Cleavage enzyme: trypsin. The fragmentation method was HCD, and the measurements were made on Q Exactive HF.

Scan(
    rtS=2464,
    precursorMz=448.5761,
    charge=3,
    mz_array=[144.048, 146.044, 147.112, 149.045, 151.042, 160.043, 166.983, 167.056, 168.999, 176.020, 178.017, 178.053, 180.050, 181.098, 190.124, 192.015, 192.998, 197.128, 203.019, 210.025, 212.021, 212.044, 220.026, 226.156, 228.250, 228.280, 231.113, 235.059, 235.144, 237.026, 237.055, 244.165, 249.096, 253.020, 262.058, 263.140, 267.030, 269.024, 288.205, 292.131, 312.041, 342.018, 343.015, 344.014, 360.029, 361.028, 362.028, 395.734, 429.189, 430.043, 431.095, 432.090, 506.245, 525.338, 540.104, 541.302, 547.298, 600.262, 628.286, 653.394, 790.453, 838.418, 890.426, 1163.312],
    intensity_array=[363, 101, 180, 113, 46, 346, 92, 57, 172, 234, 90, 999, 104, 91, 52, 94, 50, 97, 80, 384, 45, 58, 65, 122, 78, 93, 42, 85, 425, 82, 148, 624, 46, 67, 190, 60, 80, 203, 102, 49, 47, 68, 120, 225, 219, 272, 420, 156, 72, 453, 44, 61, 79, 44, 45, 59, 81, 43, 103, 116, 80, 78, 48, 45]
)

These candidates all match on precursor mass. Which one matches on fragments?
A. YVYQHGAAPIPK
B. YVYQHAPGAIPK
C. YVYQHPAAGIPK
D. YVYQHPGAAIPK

Answer: A, YVYQHGAAPIPK.

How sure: firm, 99%
Marked peaks: 147.112 y1, 244.165 y2, 525.338 y5, 653.394 y7, 790.453 y8, 395.734 y8++, 541.302 y10++, 263.140 b2, 890.426 b8, 226.156 y2-H2O, 235.144 a2